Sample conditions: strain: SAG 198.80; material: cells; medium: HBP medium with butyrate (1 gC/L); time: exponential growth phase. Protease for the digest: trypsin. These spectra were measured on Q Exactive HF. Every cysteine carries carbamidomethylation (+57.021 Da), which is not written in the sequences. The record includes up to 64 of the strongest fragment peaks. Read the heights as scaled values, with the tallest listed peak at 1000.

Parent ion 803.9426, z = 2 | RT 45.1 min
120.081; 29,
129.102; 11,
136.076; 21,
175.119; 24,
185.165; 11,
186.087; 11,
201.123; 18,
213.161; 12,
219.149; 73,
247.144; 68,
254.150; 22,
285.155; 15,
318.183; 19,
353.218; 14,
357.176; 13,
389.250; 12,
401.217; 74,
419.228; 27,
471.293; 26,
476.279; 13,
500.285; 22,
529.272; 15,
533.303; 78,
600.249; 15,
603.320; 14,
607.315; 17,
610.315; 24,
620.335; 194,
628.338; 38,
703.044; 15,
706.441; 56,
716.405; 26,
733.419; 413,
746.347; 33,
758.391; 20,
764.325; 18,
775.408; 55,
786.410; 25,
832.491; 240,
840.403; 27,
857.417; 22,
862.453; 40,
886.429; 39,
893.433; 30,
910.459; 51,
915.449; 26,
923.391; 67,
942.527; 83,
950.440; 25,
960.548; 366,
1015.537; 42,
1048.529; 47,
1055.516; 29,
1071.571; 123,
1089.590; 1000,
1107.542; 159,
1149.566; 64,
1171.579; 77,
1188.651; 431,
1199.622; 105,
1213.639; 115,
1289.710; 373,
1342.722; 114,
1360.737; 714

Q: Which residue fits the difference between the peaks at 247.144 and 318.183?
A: Between the peaks lies a gap of 71.039, matching alanine (A), for which the residue mass is 71.037.

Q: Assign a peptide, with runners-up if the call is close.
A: FVATVEQVLSGSTLR, 0.99

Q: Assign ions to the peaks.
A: 175.119 = y1; 389.250 = y3; 476.279 = y4; 533.303 = y5; 620.335 = y6; 733.419 = y7; 832.491 = y8; 960.548 = y9; 1089.590 = y10; 1188.651 = y11; 1289.710 = y12; 1360.737 = y13; 247.144 = b2; 318.183 = b3; 419.228 = b4; 942.527 = y9-H2O; 1071.571 = y10-H2O; 1342.722 = y13-H2O; 401.217 = b4-H2O; 500.285 = b5-H2O; 219.149 = a2; 185.165 = int(VL-CO); 201.123 = int(TV); 213.161 = int(VL); 357.176 = int(VEQ); 120.081 = imm(F)

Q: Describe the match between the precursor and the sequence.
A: The expected m/z is 803.9436, making the error -1.2 ppm.

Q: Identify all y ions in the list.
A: y1, y3, y4, y5, y6, y7, y8, y9, y10, y11, y12 and y13.

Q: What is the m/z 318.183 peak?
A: m/z 318.183 = b3; the first 3 residues (FVA), charge 1+.